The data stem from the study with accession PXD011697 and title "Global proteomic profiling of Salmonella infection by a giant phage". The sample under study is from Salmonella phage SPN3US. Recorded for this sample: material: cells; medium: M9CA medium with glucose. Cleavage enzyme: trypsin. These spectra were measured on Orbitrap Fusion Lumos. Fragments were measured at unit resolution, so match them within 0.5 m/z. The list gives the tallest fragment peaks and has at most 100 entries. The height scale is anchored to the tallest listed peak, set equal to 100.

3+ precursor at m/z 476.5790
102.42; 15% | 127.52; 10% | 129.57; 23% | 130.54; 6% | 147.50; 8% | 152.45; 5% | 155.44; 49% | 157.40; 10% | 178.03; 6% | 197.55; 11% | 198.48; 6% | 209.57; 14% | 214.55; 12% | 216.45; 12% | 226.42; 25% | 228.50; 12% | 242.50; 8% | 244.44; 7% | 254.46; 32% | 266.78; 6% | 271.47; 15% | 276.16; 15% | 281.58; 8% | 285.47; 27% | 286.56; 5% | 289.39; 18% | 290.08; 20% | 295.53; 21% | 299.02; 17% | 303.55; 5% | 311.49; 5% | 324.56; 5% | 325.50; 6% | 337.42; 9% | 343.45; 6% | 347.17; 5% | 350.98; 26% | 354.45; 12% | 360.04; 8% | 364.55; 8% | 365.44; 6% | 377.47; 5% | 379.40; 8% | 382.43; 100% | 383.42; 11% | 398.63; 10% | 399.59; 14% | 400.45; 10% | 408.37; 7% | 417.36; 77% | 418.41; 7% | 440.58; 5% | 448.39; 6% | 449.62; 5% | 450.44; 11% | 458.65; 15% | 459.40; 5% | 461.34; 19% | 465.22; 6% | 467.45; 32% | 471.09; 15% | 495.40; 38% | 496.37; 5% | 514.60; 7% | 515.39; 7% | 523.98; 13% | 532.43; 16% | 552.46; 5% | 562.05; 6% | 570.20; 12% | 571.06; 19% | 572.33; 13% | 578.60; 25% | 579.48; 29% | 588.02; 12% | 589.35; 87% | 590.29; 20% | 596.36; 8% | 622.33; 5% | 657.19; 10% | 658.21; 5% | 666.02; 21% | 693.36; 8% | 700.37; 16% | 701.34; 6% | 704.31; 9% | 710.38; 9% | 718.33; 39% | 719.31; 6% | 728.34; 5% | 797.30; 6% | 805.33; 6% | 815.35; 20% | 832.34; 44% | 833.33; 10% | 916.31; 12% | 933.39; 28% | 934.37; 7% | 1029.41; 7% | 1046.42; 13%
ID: PGVQLTNEGDNRK, very strong
Modified residues: none
Formula: C58H98N20O22
Monoisotopic mass: 1426.7165 Da
Bond coverage: 10 of 12
Observed mass: 1426.715 Da
Termini: one end was not made by the enzyme
Order not fixed by the main ion series: N11-K13
Peak labels: 417.36: y3 | 532.43: y4 | 266.78: y4²⁺ | 589.35: y5 | 295.53: y5²⁺ | 718.33: y6 | 360.04: y6²⁺ | 832.34: y7 | 933.39: y8 | 467.45: y8²⁺ | 1046.42: y9 | 523.98: y9²⁺ | 588.02: y10²⁺ | 666.02: y12²⁺ | 155.44: b2 | 254.46: b3 | 382.43: b4 | 495.40: b5 | 596.36: b6 | 299.02: b6²⁺ | 710.38: b7 | 572.33: y5-NH3 | 383.42: b4 isotope | 418.41: y3 isotope | 496.37: b5 isotope | 590.29: y5 isotope | 719.31: y6 isotope | 833.33: y7 isotope | 934.37: y8 isotope